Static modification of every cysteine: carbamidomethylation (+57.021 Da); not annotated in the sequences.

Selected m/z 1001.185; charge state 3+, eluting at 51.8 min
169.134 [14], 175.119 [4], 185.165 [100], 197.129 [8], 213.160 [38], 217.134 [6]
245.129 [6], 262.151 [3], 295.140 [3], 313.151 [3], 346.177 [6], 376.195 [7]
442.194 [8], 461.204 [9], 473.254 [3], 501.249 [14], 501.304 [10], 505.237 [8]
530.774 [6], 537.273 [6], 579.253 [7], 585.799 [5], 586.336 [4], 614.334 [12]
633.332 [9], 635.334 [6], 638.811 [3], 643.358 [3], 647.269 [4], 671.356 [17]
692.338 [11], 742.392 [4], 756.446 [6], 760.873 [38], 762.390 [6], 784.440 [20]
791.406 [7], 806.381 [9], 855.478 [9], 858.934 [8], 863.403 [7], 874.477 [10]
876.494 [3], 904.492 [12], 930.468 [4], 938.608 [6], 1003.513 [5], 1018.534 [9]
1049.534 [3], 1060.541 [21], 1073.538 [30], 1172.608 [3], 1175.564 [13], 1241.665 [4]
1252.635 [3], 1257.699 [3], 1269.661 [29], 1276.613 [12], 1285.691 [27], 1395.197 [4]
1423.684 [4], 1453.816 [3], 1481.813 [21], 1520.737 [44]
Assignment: VIPSQEHLNGPLPVPFTN(+0.98)GEIQKENSR
Match confidence: secure
Not ruled out: n/a
PTMs: deamidation on N18
Elemental formula: C132H209N37O43
Theoretical neutral mass: 3000.5305 Da
Intensity explained: 71%
Source protein: Na(+)/H(+) exchange regulatory cofactor NHE-RF1 (NHERF1, O14745)
Position in protein: 244-270
Neutral mass: 3000.533 Da
Order not shown by the fragments: V1-I2, P3-H7, G10-P11, P13-V14, I21-Q22
Explained peaks: {"int PV-CO": 169.13, "y1": 175.12, "a2": 185.17, "int PV": 197.13, "b2": 213.16, "int PF-CO": 217.13, "int PF": 245.13, "y2": 262.15, "int PSQ-H2O": 295.14, "int PSQ": 313.15, "int PFT": 346.18, "y3": 376.20, "int PSQE": 442.19, "int PFTN(+0.98)": 461.20, "y4": 505.24, "y9^2+": 530.77, "int PSQEH": 579.25, "y5": 633.33, "y11^2+": 638.81, "int PFTN(+0.98)GE": 647.27, "int PSQEHL": 692.34, "y13^2+": 760.87, "b7": 791.41, "y15^2+": 858.93, "y7": 874.48, "a8": 876.49, "b8": 904.49, "y25^3+": 930.47, "y8": 1003.51, "b9": 1018.53, "y19^2+": 1049.53, "y9": 1060.54, "b11": 1172.61, "y10": 1175.56, "a12": 1257.70, "y11": 1276.61, "b12": 1285.69, "y25^2+": 1395.20, "y12": 1423.68, "a14": 1453.82, "b14": 1481.81, "y13": 1520.74}

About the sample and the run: The specimen is from Homo sapiens. The sample: clinical group: histologically normal; time: adult; material: CD8+ T cells; extract: basic reversed-phase peptide fractionation; method: basic reversed-phase fractionation, LTQ Orbitrap Velos; fraction: 02. Cleaved with trypsin. The technique used to fragment the peptides was HCD.